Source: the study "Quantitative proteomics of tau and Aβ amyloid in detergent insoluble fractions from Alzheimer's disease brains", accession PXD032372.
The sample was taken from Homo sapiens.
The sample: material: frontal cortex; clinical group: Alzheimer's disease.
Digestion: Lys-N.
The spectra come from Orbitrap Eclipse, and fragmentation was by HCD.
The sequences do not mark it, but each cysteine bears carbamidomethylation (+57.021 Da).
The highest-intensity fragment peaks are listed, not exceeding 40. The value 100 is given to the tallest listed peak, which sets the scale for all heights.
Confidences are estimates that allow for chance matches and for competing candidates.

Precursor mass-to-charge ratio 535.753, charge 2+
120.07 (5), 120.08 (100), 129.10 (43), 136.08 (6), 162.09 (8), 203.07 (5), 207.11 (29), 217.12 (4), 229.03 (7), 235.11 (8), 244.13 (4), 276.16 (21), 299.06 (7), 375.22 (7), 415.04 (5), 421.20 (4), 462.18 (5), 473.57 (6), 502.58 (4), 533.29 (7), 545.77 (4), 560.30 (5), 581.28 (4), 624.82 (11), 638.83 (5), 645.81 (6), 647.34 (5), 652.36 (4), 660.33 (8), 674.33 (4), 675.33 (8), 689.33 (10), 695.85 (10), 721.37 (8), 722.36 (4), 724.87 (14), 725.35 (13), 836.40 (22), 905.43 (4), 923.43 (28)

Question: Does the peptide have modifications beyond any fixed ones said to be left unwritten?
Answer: No, none.

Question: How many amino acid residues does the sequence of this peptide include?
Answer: Length: 10 residues.

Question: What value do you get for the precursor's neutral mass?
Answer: The calculation (m/z − 1.00728) × 2 returns 1069.491 Da.

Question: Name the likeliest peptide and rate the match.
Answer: FSDSTSAVKE
Reliability: near certain, 99%
Also possible: nothing close

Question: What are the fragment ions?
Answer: y2 +KE (276.16), y3 +V (375.22), y5 +SA (533.29), y7 +ST (721.37), y8 +D (836.40), b2 +FS (235.11), b9-H2O (905.43), a2 (207.11), internal-SD (203.07), F immonium (120.08)